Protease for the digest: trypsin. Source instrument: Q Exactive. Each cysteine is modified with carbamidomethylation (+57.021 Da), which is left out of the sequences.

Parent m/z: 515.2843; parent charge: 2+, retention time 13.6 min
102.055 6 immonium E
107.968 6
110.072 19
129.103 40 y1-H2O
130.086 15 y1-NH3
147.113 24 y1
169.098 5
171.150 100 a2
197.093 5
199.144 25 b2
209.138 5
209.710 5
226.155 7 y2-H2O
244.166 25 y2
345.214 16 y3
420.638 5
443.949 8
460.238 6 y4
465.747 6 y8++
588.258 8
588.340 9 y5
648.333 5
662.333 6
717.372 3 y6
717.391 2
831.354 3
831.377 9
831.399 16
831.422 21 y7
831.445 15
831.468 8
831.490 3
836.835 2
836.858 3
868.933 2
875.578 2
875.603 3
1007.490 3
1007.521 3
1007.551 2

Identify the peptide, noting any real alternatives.
1) VVNEKDTPK [0.99]

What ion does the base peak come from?
The identity of the m/z 171.150 peak is a2: the first 2 residues (VV), charge 1+, minus CO.